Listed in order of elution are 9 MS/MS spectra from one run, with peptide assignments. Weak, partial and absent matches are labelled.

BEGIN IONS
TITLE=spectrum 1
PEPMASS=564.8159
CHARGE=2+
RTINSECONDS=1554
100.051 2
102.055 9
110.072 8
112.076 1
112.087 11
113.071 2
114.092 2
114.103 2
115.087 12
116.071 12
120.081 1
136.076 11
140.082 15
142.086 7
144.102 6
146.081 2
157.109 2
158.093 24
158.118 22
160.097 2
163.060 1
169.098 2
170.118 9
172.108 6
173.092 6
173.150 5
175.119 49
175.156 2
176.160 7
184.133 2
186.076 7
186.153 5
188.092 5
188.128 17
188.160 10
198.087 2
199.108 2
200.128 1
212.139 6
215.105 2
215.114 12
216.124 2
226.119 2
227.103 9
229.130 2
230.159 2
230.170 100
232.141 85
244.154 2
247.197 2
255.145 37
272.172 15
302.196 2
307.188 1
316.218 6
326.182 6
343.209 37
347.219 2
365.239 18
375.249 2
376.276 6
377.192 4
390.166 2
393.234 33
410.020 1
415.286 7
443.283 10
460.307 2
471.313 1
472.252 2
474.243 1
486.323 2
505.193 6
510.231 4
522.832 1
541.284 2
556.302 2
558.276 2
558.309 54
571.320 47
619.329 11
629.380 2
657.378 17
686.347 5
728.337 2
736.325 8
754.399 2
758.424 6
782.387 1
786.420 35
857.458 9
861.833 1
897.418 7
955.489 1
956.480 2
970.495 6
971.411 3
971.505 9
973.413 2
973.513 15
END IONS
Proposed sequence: [TMT6plex]-NVDVEAPR
Match confidence: 99%
Mods: a TMT 6/10/11-plex tag on the N-terminus
Precursor error: +3.1 ppm
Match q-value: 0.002
Source protein: Myosin-binding protein C, fast-type (Mybpc2, Q5XKE0)
Organism: Mus musculus
Assigned peaks: {"y1": 175.119, "y2": 272.172, "y3": 343.209, "y4": 472.252, "y5": 571.320, "y6": 686.347, "b2": 443.283, "b3": 558.309, "b4": 657.378, "b5": 786.420, "b6": 857.458, "y1-H2O": 157.109, "y1-NH3": 158.093, "y2-NH3": 255.145, "y3-NH3": 326.182, "b3-NH3": 541.284, "a1": 316.218, "a2": 415.286, "a4": 629.380, "a5": 758.424, "parent-NH3²⁺": 556.302, "imm E": 102.055, "imm R-NH3": 112.087, "cleaved tag": 230.170}

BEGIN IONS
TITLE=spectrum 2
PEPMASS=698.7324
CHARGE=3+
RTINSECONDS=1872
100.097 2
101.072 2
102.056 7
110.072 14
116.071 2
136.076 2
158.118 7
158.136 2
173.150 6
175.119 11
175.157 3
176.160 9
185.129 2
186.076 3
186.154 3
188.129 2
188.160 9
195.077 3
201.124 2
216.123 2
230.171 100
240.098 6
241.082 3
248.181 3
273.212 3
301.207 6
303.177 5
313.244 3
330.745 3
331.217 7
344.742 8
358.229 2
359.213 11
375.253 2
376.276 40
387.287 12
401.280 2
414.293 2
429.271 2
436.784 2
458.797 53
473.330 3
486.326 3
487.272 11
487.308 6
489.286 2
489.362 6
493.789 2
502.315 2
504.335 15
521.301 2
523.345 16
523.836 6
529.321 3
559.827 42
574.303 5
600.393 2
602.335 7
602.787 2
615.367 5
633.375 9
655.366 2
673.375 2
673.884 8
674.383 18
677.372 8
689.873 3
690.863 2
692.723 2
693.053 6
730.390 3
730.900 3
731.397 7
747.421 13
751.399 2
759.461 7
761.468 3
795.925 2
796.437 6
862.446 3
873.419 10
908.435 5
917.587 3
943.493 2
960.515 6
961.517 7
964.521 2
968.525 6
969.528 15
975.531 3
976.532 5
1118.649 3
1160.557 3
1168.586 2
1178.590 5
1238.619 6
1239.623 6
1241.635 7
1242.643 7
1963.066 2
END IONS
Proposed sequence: [TMT6plex]-TK[TMT6plex]IDSDLDNEQK[TMT6plex] isolated at M+1
Match confidence: 99%
Mods: a TMT 6/10/11-plex tag on the N-terminus, a TMT 6/10/11-plex tag on K2 and a TMT 6/10/11-plex tag on K12
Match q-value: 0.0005
Assigned peaks: {"y1": 376.276, "y2": 504.335, "y3": 633.375, "y4": 747.421, "y5": 862.446, "y6": 975.531, "b1": 331.217, "b2²⁺": 344.742, "b3²⁺": 401.280, "b4²⁺": 458.797, "b5²⁺": 502.315, "b6": 1118.649, "b6²⁺": 559.827, "b8²⁺": 673.884, "b9²⁺": 730.900, "y2-H2O": 486.326, "y2-NH3": 487.308, "y3-H2O": 615.367, "y4-NH3": 730.390, "y8-NH3": 1160.557, "parent-NH3³⁺": 692.723, "imm Q": 101.072, "imm E": 102.056, "cleaved tag": 230.171, "b8²⁺ M+1": 674.383, "parent-NH3³⁺ M+1": 693.053, "b9²⁺ M+1": 731.397, "y6 M+1": 976.532}

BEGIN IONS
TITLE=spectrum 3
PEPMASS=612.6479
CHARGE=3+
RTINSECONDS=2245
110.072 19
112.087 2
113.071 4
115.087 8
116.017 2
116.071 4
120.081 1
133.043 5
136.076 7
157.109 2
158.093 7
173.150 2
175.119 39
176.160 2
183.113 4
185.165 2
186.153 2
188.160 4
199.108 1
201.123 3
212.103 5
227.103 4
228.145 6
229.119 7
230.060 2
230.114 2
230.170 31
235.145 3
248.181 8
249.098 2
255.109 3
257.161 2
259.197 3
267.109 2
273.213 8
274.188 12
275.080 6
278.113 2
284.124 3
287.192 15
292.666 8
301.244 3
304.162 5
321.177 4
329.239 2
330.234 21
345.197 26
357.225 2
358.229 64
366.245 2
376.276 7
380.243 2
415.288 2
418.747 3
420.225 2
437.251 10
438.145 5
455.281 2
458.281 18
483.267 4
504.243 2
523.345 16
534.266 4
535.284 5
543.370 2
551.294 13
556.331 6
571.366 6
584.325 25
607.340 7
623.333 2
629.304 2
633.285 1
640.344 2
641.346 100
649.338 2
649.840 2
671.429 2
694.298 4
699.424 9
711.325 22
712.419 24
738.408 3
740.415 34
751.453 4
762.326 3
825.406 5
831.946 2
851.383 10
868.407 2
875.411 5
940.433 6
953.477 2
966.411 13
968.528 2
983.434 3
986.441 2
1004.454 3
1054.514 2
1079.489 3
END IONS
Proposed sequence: [TMT6plex]-GAPEGVIDRC[Carbamidomethyl]N[Deamidated]YVR
Match confidence: 90%
Mods: a TMT 6/10/11-plex tag on the N-terminus, carbamidomethylation on C10 and deamidation on N11
Precursor error: +1.1 ppm
Source protein: Sarcoplasmic/endoplasmic reticulum calcium ATPase 1 (Atp2a1, Q8R429)
Organism: Mus musculus
Assigned peaks: {"y1": 175.119, "y2": 274.188, "y3": 437.251, "y6": 868.407, "y7": 983.434, "b1": 287.192, "b2": 358.229, "b3": 455.281, "b4": 584.325, "b5": 641.346, "b6": 740.415, "b8": 968.528, "y1-H2O": 157.109, "y1-NH3": 158.093, "y2-NH3": 257.161, "y3-NH3": 420.225, "y4-H2O": 534.266, "y6-NH3": 851.383, "y7-NH3": 966.411, "y8-NH3": 1079.489, "b5-H2O": 623.333, "a1": 259.197, "a2": 330.234, "a4": 556.331, "a6": 712.419, "int. PE-CO": 199.108, "int. ID-CO": 201.123, "int. PE": 227.103, "int. ID": 229.119, "int. PEG": 284.124, "imm R-NH3": 112.087, "imm C(cam)": 133.043, "imm Y": 136.076, "cleaved tag": 230.170}

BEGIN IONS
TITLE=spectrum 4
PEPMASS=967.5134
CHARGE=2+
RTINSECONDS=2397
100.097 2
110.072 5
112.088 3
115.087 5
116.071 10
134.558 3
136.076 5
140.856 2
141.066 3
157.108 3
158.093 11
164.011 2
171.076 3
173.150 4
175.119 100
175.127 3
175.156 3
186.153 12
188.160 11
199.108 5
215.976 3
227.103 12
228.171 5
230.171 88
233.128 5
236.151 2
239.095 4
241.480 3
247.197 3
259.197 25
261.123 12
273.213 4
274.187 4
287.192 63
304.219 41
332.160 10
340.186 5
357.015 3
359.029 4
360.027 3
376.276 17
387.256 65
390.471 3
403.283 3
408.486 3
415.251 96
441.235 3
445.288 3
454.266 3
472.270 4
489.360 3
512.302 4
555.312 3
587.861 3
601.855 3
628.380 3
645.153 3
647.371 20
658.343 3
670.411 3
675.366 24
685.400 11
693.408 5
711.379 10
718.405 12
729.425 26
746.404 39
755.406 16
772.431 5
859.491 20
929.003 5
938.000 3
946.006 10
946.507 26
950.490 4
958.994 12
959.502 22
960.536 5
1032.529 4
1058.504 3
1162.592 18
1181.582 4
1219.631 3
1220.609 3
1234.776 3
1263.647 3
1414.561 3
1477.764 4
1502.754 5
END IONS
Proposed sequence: [TMT6plex]-GQPYAITSDTPELRR isolated at M+1
Match confidence: 90%
Mods: a TMT 6/10/11-plex tag on the N-terminus
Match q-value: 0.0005
Assigned peaks: {"y1": 175.119, "y5": 670.411, "y12²⁺": 711.379, "b1": 287.192, "b2": 415.251, "b3": 512.302, "b4": 675.366, "b5": 746.404, "b6": 859.491, "b7": 960.536, "b9": 1162.592, "b10": 1263.647, "y1-H2O": 157.108, "y1-NH3": 158.093, "b4-NH3": 658.343, "a1": 259.197, "a2": 387.256, "a4": 647.371, "a5": 718.405, "int. TP": 199.108, "int. PE": 227.103, "int. PY-CO": 233.128, "int. PY": 261.123, "int. PYA": 332.160, "int. PEL": 340.186, "int. TPEL": 441.235, "imm R-NH3": 112.088, "imm Y": 136.076, "cleaved tag": 230.171}

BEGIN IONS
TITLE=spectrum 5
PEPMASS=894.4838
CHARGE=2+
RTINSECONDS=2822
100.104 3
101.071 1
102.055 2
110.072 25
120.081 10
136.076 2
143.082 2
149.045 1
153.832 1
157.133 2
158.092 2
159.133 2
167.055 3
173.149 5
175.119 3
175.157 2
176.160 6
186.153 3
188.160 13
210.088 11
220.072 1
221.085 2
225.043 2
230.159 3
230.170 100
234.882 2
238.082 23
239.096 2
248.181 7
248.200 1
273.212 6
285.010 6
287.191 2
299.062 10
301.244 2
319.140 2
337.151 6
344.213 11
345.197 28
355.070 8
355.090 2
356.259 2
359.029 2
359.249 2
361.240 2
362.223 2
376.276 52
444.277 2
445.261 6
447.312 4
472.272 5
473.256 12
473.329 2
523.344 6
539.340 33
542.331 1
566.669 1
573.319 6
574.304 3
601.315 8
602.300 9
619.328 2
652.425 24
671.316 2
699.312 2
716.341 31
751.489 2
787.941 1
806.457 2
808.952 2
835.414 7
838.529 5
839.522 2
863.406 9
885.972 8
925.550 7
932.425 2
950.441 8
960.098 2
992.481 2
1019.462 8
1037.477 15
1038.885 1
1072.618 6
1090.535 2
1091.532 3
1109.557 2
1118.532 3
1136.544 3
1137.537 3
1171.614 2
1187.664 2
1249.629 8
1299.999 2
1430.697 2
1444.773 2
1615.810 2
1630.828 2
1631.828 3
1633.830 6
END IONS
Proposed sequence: [TMT6plex]-NQEN[Deamidated]FSSVLYK[TMT6plex]
Match confidence: 55%
Lower-ranked matches: [TMT6plex]-N[Deamidated]QENFSSVLYK[TMT6plex] 35%; [TMT6plex]-NQ[Deamidated]ENFSSVLYK[TMT6plex] 10%
Source protein: Nebulin (Neb, A0A571BF58)
Organism: Mus musculus
Assigned peaks, assuming the first: {"y1": 376.276, "y2": 539.340, "y3": 652.425, "y4": 751.489, "y5": 838.529, "y6": 925.550, "y7": 1072.618, "y8": 1187.664, "b1": 344.213, "b2": 472.272, "b3": 601.315, "b4": 716.341, "b5": 863.406, "b6": 950.441, "b7": 1037.477, "b8": 1136.544, "b9": 1249.629, "y1-NH3": 359.249, "b4-NH3": 699.312, "b6-H2O": 932.425, "b7-H2O": 1019.462, "b8-H2O": 1118.532, "a2": 444.277, "a3": 573.319, "a5": 835.414, "parent-NH3²⁺": 885.972, "imm Q": 101.071, "imm E": 102.055, "imm F": 120.081, "imm Y": 136.076, "cleaved tag": 230.170}

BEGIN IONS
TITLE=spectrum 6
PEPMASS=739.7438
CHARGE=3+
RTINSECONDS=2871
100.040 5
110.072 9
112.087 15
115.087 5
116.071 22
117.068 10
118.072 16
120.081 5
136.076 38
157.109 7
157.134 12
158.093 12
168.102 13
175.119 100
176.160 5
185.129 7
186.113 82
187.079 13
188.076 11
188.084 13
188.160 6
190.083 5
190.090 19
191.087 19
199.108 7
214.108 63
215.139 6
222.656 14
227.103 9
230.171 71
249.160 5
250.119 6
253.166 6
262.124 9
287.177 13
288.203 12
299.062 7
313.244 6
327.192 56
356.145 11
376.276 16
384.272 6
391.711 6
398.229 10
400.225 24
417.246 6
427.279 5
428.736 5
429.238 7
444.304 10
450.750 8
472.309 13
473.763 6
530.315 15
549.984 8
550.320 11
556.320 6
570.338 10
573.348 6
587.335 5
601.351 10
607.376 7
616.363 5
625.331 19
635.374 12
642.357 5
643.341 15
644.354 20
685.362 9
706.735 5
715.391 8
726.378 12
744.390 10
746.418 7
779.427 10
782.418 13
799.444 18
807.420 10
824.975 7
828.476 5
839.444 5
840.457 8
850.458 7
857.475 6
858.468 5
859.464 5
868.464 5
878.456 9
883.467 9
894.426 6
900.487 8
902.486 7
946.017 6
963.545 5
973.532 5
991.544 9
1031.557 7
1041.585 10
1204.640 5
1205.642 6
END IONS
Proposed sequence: [TMT6plex]-ILAGDK[Succinyl]NYITPEELRR
Match confidence: 40%
Assigned peaks: {"y1": 175.119, "y3": 444.304, "y3²⁺": 222.656, "y4": 573.348, "y4²⁺": 287.177, "y6": 799.444, "y6²⁺": 400.225, "y7": 900.487, "y7²⁺": 450.750, "b7": 1041.585, "b8": 1204.640, "y1-H2O": 157.109, "y1-NH3": 158.093, "y3-NH3": 427.279, "y4-NH3": 556.320, "y5-NH3": 685.362, "y6-NH3": 782.418, "y6-NH3²⁺": 391.711, "y7-NH3": 883.467, "b13-H2O²⁺": 878.456, "int. PEE": 356.145, "int. PEELR": 625.331, "imm R-NH3": 112.087, "imm Y": 136.076, "cleaved tag": 230.171, "b8 M+1": 1205.642}

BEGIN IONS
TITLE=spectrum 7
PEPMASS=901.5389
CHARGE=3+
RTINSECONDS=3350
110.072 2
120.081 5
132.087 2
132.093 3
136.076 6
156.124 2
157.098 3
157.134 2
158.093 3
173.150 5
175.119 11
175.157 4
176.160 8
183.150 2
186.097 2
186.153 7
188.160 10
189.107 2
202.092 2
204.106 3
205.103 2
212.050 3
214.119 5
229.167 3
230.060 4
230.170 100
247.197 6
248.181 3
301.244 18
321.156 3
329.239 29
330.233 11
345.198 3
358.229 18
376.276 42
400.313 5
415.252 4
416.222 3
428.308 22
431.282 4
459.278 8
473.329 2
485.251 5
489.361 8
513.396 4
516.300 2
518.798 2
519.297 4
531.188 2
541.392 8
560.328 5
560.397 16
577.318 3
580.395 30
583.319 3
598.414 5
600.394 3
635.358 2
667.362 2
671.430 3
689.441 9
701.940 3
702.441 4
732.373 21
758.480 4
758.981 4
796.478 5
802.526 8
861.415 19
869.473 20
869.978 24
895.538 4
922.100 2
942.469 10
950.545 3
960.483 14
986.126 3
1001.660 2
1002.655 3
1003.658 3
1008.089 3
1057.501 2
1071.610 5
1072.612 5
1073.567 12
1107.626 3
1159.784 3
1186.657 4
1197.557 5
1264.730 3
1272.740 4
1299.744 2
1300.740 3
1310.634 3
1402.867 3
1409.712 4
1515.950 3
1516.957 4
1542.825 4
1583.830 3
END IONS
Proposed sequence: [TMT6plex]-QTTGDEVLIIQDK[TMT6plex]LEAIK[TMT6plex] isolated at M+1
Match confidence: 99%
Mods: a TMT 6/10/11-plex tag on the N-terminus, a TMT 6/10/11-plex tag on K13 and a TMT 6/10/11-plex tag on K18
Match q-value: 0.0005
Source protein: Dystonin (Dst, Q91ZU6)
Organism: Mus musculus
Assigned peaks: {"y1": 376.276, "y2": 489.361, "y3": 560.397, "y4": 689.441, "y5": 802.526, "y6": 1159.784, "y6²⁺": 580.395, "y8": 1402.867, "y8²⁺": 701.940, "y9": 1515.950, "y9²⁺": 758.480, "b1": 358.229, "b2": 459.278, "b3": 560.328, "b5": 732.373, "b6": 861.415, "b7": 960.483, "b8": 1073.567, "b9": 1186.657, "b10": 1299.744, "b12": 1542.825, "b13²⁺": 950.545, "b15²⁺": 1071.610, "y4-H2O": 671.430, "b7-H2O": 942.469, "a1": 330.233, "a2": 431.282, "parent-NH3³⁺": 895.538, "int. K[TMT6plex]LE": 600.394, "cleaved tag": 230.170, "y8²⁺ M+1": 702.441, "y9²⁺ M+1": 758.981, "b10 M+1": 1300.740, "y9 M+1": 1516.957}

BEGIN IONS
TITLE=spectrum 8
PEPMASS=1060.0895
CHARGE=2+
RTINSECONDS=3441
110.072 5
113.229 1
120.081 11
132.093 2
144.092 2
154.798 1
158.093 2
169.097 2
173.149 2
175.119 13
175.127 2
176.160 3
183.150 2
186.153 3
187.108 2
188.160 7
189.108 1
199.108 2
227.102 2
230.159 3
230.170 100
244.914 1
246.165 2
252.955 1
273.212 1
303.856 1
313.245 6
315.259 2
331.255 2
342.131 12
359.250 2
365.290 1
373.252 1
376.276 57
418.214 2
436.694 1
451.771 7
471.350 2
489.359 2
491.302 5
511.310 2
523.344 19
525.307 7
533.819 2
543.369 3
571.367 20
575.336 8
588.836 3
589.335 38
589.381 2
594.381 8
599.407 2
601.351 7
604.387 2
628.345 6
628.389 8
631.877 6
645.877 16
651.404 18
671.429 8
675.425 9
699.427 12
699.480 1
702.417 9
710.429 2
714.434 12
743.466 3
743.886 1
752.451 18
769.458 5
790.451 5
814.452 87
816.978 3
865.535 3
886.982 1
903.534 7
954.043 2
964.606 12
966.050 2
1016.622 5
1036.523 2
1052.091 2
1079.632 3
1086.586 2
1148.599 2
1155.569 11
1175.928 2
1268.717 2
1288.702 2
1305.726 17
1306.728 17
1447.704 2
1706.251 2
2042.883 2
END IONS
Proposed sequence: [TMT6plex]-LK[Succinyl]GADPEDVITGAFK[TMT6plex]
Match confidence: 90%
Mods: a TMT 6/10/11-plex tag on the N-terminus, succinylation on K2 and a TMT 6/10/11-plex tag on K15
Precursor error: +1.4 ppm
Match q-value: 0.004
Assigned peaks: {"y1": 376.276, "y2": 523.344, "y3": 594.381, "y4": 651.404, "y5": 752.451, "y6": 865.535, "y7": 964.606, "y8": 1079.632, "y10": 1305.726, "b2": 571.367, "b3": 628.389, "b4": 699.427, "b5": 814.452, "b8": 1155.569, "y1-NH3": 359.250, "y10-NH3": 1288.702, "a1": 315.259, "a2": 543.369, "a4": 671.429, "int. PE-CO": 199.108, "int. PE": 227.102, "int. DPE": 342.131, "imm F": 120.081, "cleaved tag": 230.170, "y10 M+1": 1306.728}

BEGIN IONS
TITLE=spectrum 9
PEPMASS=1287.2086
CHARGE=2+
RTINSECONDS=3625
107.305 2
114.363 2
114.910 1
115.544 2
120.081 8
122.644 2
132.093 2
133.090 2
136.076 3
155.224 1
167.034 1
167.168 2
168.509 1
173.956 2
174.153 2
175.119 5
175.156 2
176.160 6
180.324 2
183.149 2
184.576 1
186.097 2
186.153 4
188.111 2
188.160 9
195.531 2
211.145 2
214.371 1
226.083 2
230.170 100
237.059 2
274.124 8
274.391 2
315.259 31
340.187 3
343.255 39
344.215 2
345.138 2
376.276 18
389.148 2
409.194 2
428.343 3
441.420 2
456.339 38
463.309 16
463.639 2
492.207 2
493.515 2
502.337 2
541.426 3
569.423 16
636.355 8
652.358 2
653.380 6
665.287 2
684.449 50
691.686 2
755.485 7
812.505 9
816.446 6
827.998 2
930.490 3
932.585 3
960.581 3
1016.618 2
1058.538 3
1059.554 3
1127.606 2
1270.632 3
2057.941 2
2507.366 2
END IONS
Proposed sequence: [TMT6plex]-ILLDAGFTNELVQNYW[Trp->Kynurenin]SK[TMT6plex]
Match confidence: 90%
Mods: a TMT 6/10/11-plex tag on the N-terminus, oxidation to kynurenine on W16 and a TMT 6/10/11-plex tag on K18
Precursor error: +3.2 ppm
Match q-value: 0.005
Source protein: Voltage-dependent calcium channel subunit alpha-2/delta-1 (Cacna2d1, O08532)
Organism: Mus musculus
Assigned peaks: {"y1": 376.276, "y2": 463.309, "y3": 653.380, "y4": 816.446, "y5": 930.490, "y6": 1058.538, "b1": 343.255, "b2": 456.339, "b3": 569.423, "b4": 684.449, "b5": 755.485, "b6": 812.505, "y3-NH3": 636.355, "a1": 315.259, "a2": 428.343, "a3": 541.426, "int. TNE": 345.138, "int. FTNE": 492.207, "imm F": 120.081, "imm Y": 136.076, "cleaved tag": 230.170}

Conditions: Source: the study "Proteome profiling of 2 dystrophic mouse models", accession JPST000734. The biological material was derived from Mus musculus. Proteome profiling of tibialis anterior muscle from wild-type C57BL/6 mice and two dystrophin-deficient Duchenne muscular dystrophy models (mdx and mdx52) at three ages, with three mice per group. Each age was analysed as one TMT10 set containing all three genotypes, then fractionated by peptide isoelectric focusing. Sample details: strain: C57BL/6 background; material: tibialis anterior muscle; health: mixed: healthy and Duchenne muscular dystrophy models; time: 80 weeks of age; multiplexed genotypes: wild type, mdx, mdx52 (3 mice each); fraction: IEF fraction 37. The peptides result from digestion with trypsin. The peptide ions were fragmented by HCD; the mass spectrometer was Q Exactive.